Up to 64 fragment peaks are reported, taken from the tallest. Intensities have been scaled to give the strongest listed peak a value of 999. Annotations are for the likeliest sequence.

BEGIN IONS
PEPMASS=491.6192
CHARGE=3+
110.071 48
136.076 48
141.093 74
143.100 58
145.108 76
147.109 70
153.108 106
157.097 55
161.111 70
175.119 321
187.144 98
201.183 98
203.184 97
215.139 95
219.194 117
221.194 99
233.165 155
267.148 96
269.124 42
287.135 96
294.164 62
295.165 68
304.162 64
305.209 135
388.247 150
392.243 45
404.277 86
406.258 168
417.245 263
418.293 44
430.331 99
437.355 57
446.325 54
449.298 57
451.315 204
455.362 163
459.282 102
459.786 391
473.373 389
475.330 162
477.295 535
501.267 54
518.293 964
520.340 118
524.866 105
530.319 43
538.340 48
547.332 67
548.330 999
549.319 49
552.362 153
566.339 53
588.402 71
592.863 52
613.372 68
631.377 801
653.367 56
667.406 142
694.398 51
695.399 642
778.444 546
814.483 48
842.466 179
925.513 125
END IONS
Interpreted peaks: 175.12 = y1 +R, 304.16 = y2 +E, 417.25 = y3 +L, 518.29 = y4 +T, 631.38 = y5 +I, 778.44 = y6 +F, 925.51 = y7 +F, 406.26 = b1 +[iTRAQ8plex]-T, 477.30 = b2 +A, 548.33 = b3 +A, 695.40 = b4 +F, 842.47 = b5 +F, 287.14 = y2-NH3, 501.27 = y4-NH3, 613.37 = y5-H2O, 459.28 = b2-H2O, 530.32 = b3-H2O, 449.30 = a2, 520.34 = a3, 667.41 = a4, 187.14 = int(IT-CO), 215.14 = int(IT)
Candidate sequences:
  [iTRAQ8plex]-TAAFFITLER (secure, 99%)
Monoisotopic mass: 1471.8342 Da
Precursor mass error: +1.1 ppm
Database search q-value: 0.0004
Source protein: RSE1/DDB1/CPSF1 C-terminal domain-containing protein (PTTT1_LOCUS50728, A0A8J9X8A0)
Position in protein: 20-29
Protein's organism: Phaeodactylum tricornutum
Precursor neutral mass: 1471.836 Da
Stretches of unproven order: none

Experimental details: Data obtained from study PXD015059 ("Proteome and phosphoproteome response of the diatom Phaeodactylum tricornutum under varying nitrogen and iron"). The sample was sourced from Phaeodactylum tricornutum. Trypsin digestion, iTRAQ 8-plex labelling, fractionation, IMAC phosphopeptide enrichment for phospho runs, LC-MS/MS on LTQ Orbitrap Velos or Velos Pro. The sample: material: cells. The protein sample was treated with trypsin for digestion. MS instrument: LTQ Orbitrap Velos.